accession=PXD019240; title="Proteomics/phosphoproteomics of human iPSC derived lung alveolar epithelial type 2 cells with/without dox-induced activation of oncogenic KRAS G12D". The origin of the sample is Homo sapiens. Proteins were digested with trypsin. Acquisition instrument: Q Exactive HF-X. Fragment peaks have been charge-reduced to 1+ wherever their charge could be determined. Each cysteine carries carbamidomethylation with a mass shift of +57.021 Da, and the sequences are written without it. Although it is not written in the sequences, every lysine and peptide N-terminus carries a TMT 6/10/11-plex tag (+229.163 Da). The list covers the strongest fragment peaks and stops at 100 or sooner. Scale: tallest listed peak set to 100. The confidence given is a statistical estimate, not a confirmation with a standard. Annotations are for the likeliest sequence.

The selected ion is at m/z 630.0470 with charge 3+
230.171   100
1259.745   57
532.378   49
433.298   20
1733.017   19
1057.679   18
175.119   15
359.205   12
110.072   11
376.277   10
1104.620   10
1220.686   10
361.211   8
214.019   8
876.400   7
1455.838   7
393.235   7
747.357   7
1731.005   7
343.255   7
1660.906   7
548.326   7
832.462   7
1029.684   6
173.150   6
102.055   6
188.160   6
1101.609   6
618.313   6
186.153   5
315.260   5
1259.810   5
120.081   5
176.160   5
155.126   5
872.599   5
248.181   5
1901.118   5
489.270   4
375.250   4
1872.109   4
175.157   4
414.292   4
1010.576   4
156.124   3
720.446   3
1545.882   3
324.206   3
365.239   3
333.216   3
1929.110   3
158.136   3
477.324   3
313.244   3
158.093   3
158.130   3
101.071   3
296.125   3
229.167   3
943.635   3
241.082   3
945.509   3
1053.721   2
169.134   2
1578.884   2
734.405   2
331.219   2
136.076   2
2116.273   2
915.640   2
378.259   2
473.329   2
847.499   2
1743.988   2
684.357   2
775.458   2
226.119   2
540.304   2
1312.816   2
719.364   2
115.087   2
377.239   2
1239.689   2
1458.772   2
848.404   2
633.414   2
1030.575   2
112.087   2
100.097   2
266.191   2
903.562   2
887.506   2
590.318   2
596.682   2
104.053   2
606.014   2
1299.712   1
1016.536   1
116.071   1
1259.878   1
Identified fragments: y1 +K (376.277), y2 +G (433.298), y3 +D (548.326), y4 +W (734.405), y6 +NP (945.509), y7 +A (1016.536), y10 +ATK (1545.882), b1 +I (343.255), b2 +A (414.292), b4 +TK (872.599), b5 +A (943.635), b6 +N (1057.679), b9 +PWD (1455.838), a1 (315.260), a5 (915.640), a6 (1029.684), whole tag (230.171)
Proposed peptides: {"IATKANPWDGK": "90%"}
Modifications: only the fixed ones
Molecular formula: C78[13C]12H145N18[15N]3O22
Theoretical neutral mass: 1887.1187 Da
Intensity explained: 32%
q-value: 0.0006
Source protein: Aflatoxin B1 aldehyde reductase member 2 (AKR7A2, O43488)
Species: Homo sapiens
Observed mass: 1887.119 Da
Stretches of unproven order: T3-K4